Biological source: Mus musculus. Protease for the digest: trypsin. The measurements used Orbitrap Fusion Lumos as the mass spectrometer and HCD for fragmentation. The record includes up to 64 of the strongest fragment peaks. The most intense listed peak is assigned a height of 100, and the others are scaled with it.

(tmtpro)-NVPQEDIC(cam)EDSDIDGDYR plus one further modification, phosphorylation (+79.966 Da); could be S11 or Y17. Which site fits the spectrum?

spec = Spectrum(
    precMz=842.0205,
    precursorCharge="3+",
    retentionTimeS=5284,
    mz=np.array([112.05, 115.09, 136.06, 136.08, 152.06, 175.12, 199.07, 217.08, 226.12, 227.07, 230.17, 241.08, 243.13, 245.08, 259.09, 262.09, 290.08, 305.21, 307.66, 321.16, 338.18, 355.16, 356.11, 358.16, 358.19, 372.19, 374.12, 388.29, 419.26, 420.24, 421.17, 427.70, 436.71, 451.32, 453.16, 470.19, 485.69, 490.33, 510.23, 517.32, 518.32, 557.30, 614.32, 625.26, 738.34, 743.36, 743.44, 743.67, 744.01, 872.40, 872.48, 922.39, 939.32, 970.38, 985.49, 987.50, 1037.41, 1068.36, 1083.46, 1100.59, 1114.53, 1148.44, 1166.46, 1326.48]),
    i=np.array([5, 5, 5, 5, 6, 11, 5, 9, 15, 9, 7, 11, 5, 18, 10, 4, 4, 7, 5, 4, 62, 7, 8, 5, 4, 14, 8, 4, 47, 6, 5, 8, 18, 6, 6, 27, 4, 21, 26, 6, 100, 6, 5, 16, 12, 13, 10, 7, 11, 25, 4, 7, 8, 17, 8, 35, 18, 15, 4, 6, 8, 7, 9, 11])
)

Localized to S11: (tmtpro)-NVPQEDIC(cam)EDS(ph)DIDGDYR. y2 at 338.18, y4 at 510.23 and y5 at 625.26 will fit S11 but will not fit Y17.

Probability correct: 0.99
Fragment ions:
m/z 136.08: Y immonium
m/z 175.12: y1
m/z 217.08: int ED-CO
m/z 226.12: int PQ
m/z 227.07: int ED-H2O
m/z 245.08: int ED
m/z 262.09: int C(cam)E-CO
m/z 290.08: int C(cam)E
m/z 305.21: cleaved tag
m/z 321.16: y2-NH3
m/z 338.18: y2
m/z 355.16: int PQE
m/z 358.16: int EDI
m/z 419.26: b1
m/z 470.19: int PQED
m/z 490.33: a2
m/z 510.23: y4
m/z 518.32: b2
m/z 625.26: y5
m/z 738.34: y6
m/z 743.44: b4
m/z 872.48: b5
m/z 922.39: y8-H3PO4
m/z 987.50: b6
m/z 1037.41: y9-H3PO4
m/z 1100.59: b7
m/z 1166.46: y10-H3PO4
m/z 1326.48: y11-H3PO4